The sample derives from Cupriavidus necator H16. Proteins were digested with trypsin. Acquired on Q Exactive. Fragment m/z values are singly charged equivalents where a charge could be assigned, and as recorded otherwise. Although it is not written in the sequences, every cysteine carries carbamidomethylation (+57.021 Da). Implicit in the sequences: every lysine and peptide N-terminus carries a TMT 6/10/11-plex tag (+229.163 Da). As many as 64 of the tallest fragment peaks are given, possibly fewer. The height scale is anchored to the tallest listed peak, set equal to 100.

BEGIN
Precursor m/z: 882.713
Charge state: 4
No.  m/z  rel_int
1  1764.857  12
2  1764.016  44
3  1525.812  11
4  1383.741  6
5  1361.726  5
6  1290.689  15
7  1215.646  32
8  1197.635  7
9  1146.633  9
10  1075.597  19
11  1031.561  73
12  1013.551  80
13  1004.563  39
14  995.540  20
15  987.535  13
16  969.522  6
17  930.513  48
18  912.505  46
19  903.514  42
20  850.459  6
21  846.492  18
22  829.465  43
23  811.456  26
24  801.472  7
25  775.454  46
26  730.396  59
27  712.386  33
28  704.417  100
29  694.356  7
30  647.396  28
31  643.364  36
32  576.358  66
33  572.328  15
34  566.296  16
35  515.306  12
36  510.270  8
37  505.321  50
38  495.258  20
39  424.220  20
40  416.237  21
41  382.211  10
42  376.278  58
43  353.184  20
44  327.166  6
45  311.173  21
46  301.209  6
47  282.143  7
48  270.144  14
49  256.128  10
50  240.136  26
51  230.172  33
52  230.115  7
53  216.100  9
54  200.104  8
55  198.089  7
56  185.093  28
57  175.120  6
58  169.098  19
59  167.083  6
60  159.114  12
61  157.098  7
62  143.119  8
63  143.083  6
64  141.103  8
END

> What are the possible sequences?
ADVGASVTTPSPAAAAQGGLNTAGSAATGAAGAAEK (99%)

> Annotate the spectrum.
int PA-CO at 141.103; int AA at 143.083; int VG at 157.098; int PS-H2O at 167.083; int PA at 169.098; int PS at 185.093; int NT-H2O at 198.089; int AQ at 200.104; int NT at 216.100; int TAG at 230.115; whole tag at 230.172; int PAA at 240.136; b1+ at 301.209; int PAAA at 311.173; int SPAA at 327.166; int PSPA at 353.184; y1+ at 376.278; int PAAAA at 382.211; b2+ at 416.237; int PSPAA at 424.220; int PSPAAA at 495.258; y2+ at 505.321; int PAAAAQ at 510.270; b3+ at 515.306; b4+ at 572.328; y3+ at 576.358; b5+ at 643.364; y4+ at 647.396; y5+ at 704.417; b6-H2O+ at 712.386; b6+ at 730.396; y6+ at 775.454; a7+ at 801.472; b7-H2O+ at 811.456; b7+ at 829.465; y7+ at 846.492; y8+ at 903.514; b8-H2O+ at 912.505; b8+ at 930.513; y9-NH3+ at 987.535; y9+ at 1004.563; b9-H2O+ at 1013.551; b9+ at 1031.561; y10+ at 1075.597; y11+ at 1146.633; b11-H2O+ at 1197.635; b11+ at 1215.646; y13+ at 1290.689; y14+ at 1361.726; b13+ at 1383.741; b15+ at 1525.812

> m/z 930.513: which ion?
At m/z 930.513 the ion is b8+, which denotes the first 8 residues (ADVGASVT), charge 1+.

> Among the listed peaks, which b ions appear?
b1, b2, b3, b4, b5, b6, b7, b8, b9, b11, b13 and b15.